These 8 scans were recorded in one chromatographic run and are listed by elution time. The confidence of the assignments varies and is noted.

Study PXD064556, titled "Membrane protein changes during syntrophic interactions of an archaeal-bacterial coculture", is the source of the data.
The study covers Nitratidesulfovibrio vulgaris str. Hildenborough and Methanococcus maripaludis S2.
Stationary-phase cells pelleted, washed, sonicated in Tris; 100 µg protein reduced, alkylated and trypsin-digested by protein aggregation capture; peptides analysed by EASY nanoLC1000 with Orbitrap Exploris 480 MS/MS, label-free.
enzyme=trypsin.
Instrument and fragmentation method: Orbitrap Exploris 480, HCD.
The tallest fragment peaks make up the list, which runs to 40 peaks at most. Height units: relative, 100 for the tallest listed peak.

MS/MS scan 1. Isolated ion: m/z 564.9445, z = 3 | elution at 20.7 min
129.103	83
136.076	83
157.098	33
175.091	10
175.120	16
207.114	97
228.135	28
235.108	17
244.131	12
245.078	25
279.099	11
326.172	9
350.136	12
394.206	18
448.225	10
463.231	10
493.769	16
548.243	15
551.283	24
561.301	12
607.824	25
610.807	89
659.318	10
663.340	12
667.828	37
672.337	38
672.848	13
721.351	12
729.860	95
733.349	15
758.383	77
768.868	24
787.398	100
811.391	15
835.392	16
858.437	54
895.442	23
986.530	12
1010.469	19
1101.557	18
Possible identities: no peptide assigned

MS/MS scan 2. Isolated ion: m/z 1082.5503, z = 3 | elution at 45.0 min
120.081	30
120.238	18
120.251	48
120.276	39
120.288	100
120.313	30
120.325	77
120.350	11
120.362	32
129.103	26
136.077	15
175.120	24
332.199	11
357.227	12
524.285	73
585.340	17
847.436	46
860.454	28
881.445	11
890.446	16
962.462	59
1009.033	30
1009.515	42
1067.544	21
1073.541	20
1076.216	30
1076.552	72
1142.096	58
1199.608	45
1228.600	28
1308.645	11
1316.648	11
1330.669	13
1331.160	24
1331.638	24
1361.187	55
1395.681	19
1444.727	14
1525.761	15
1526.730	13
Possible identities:
1. ISRVEFDDIFLMPRPAEPMFITDTTFR via the M+1 peak (highly likely)
PTMs: none
Calculated mass: 3243.6097 Da
Matched intensity: 54%
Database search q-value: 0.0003
Interpreted peaks: 175.120 [y(1)], 524.285 [y(4)], 1228.600 [y(10)], 1525.761 [y(13)], 1142.096 [y(19)^2], 1199.608 [y(20)^2], 1330.669 [y(22)^2], 1444.727 [y(24)^2], 357.227 [b(3)], 585.340 [b(5)], 847.436 [b(7)], 962.462 [b(8)], 860.454 [b(14)^2], 1009.033 [b(17)^2], 1361.187 [b(23)^2], 881.445 [y(15)-NH3^2], 1076.216 [precursor-H2O^3], 1076.552 [precursor-NH3^3], 120.081 [immonium F], 1331.160 [y(22)^2 M+1]

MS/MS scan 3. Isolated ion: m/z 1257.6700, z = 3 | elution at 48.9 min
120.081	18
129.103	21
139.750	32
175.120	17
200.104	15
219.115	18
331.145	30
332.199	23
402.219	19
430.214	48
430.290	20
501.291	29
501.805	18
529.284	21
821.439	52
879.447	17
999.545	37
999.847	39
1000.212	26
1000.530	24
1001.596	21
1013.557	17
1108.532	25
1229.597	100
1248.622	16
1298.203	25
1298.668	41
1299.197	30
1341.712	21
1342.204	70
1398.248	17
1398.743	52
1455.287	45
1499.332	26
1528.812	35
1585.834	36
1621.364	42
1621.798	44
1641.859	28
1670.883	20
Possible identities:
1. AGAMVVADFLLSPEAQTAKLDPANWGDFPVLDVRR via the M+1 peak (highly likely)
PTMs: none
Calculated mass: 3768.9298 Da
Matched intensity: 50%
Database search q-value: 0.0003
Interpreted peaks: 175.120 [y(1)], 430.290 [y(3)], 1001.596 [y(8)], 1641.859 [y(14)], 821.439 [y(14)^2], 999.545 [y(17)^2], 1341.712 [y(24)^2], 1398.248 [y(25)^2], 1585.834 [y(28)^2], 1621.364 [y(29)^2], 1670.883 [y(30)^2], 200.104 [b(3)], 331.145 [b(4)], 430.214 [b(5)], 529.284 [b(6)], 402.219 [a(5)], 501.291 [a(6)], 120.081 [immonium F], 1342.204 [y(24)^2 M+1], 1398.743 [y(25)^2 M+1]

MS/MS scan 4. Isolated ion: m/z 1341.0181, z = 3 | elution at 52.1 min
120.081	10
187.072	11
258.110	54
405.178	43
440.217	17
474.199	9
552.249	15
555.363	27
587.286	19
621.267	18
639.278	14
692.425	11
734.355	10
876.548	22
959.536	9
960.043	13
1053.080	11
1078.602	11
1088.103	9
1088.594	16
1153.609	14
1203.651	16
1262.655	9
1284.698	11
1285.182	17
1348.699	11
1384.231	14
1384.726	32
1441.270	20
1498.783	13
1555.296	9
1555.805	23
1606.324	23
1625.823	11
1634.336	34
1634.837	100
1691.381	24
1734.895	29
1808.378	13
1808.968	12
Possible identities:
1. DAAFFSIGTN[+0.9840]DLAQYVMAADRGNASVAALSDALHPAVLR via the M+1 peak (about even)
2. DAAFFSIGTNDLAQ[+0.9840]YVMAADRGNASVAALSDALHPAVLR via the M+1 peak (less likely)
3. DAAFFSIGTNDLAQYVMAADRGN[+0.9840]ASVAALSDALHPAVLR via the M+1 peak (less likely)
Interpreted peaks for the leading candidate: 555.363 [y(5)], 692.425 [y(6)], 876.548 [y(8)], 1078.602 [y(10)], 959.536 [y(19)^2], 1088.103 [y(22)^2], 1153.609 [y(23)^2], 1284.698 [y(25)^2], 1348.699 [y(26)^2], 1384.231 [y(27)^2], 1555.805 [y(30)^2], 1606.324 [y(31)^2], 1634.837 [y(32)^2], 1691.381 [y(33)^2], 1734.895 [y(34)^2], 187.072 [b(2)], 258.110 [b(3)], 405.178 [b(4)], 552.249 [b(5)], 639.278 [b(6)], 1625.823 [y(32)-H2O^2], 621.267 [b(6)-H2O], 734.355 [b(7)-H2O], 1808.378 [b(36)-H2O^2], 120.081 [immonium F], 960.043 [y(19)^2 M+1], 1384.726 [y(27)^2 M+1]

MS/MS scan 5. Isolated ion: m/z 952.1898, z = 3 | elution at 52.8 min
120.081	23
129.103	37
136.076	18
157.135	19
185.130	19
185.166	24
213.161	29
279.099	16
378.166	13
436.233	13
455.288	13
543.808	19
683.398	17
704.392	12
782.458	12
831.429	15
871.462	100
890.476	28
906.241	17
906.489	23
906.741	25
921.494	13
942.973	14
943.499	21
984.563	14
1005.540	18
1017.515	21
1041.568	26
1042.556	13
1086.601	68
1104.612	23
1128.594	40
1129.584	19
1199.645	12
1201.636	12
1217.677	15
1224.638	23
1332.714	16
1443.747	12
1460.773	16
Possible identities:
1. VLLELDVPLKEFSEISGIPYSTLYK via the M+1 peak (highly likely)
PTMs: none
Calculated mass: 2852.5463 Da
Matched intensity: 42%
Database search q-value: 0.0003
Interpreted peaks: 871.462 [y(7)], 436.233 [y(7)^2], 1041.568 [y(9)], 1128.594 [y(10)], 213.161 [b(2)], 455.288 [b(4)], 683.398 [b(6)], 782.458 [b(7)], 129.103 [y(1)-H2O], 1224.638 [y(11)-NH3], 185.166 [a(2)], 120.081 [immonium F], 136.076 [immonium Y]

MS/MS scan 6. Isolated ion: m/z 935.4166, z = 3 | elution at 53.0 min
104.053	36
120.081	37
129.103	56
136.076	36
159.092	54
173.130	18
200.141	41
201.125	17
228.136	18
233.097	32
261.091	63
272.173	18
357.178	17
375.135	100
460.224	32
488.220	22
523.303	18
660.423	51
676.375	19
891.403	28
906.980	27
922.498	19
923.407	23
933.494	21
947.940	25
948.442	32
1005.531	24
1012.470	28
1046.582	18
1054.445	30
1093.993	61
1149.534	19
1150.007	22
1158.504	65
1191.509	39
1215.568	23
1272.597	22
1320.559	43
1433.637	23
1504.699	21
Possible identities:
1. MENIEYEINYAIEHMMENNYPR via the M+1 peak (almost certain)
PTMs: none
Calculated mass: 2802.2088 Da
Matched intensity: 64%
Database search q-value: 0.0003
Interpreted peaks: 272.173 [y(2)], 923.407 [y(7)], 1054.445 [y(8)], 1191.509 [y(9)], 1320.559 [y(10)], 1433.637 [y(11)], 891.403 [y(14)^2], 947.940 [y(15)^2], 1012.470 [y(16)^2], 1093.993 [y(17)^2], 1158.504 [y(18)^2], 261.091 [b(2)], 375.135 [b(3)], 488.220 [b(4)], 1150.007 [y(18)-NH3^2], 233.097 [a(2)], 460.224 [a(4)], 200.141 [internal NI-CO], 228.136 [internal NI], 357.178 [internal ENI], 104.053 [immonium M], 136.076 [immonium Y], 948.442 [y(15)^2 M+1]

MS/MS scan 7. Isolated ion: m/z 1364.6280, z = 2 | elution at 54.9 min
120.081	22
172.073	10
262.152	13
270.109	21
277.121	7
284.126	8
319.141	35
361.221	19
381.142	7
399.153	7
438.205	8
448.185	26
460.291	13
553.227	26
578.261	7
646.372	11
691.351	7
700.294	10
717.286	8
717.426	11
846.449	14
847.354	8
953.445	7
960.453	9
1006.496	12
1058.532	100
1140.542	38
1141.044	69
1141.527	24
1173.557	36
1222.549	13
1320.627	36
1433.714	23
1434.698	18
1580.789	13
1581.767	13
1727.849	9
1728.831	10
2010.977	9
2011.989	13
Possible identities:
1. NGFEPGDPADFFLFDPDEAWVVSR via the M+1 peak (almost certain)
PTMs: none
Calculated mass: 2726.2289 Da
Matched intensity: 80%
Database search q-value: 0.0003
Interpreted peaks: 262.152 [y(2)], 361.221 [y(3)], 460.291 [y(4)], 646.372 [y(5)], 846.449 [y(7)], 1058.532 [y(9)], 1173.557 [y(10)], 1320.627 [y(11)], 1433.714 [y(12)], 1580.789 [y(13)], 1727.849 [y(14)], 2010.977 [y(17)], 1140.542 [y(20)^2], 172.073 [b(2)], 319.141 [b(3)], 448.185 [b(4)], 717.286 [b(7)], 270.109 [internal PGD], 277.121 [internal FE], 284.126 [internal EPG], 399.153 [internal EPGD], 553.227 [internal PGDPAD], 578.261 [internal PADFF], 691.351 [internal PADFFL], 120.081 [immonium F], 1141.044 [y(20)^2 M+1], 2011.989 [y(17) M+1]

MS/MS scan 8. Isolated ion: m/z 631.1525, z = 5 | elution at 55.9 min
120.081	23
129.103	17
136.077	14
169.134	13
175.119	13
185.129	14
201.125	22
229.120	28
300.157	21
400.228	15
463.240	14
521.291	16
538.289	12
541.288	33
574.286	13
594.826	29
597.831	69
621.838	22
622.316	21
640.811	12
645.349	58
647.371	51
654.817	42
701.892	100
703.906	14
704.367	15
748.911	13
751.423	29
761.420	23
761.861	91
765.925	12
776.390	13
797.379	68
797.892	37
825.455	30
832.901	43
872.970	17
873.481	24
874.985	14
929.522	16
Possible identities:
1. KPREDAVEVGLVLDQVLTFLEPELERR via the M+1 peak (almost certain)
PTMs: none
Calculated mass: 3149.7085 Da
Matched intensity: 56%
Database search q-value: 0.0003
Interpreted peaks: 175.119 [y(1)], 400.228 [y(6)^2], 521.291 [y(8)^2], 594.826 [y(9)^2], 645.349 [y(10)^2], 701.892 [y(11)^2], 751.423 [y(12)^2], 872.970 [y(14)^2], 929.522 [y(15)^2], 463.240 [b(8)^2], 541.288 [b(10)^2], 597.831 [b(11)^2], 647.371 [b(12)^2], 703.906 [b(13)^2], 761.420 [b(14)^2], 825.455 [b(15)^2], 874.985 [b(16)^2], 201.125 [internal VE-CO], 229.120 [internal VE], 300.157 [internal AVE], 120.081 [immonium F]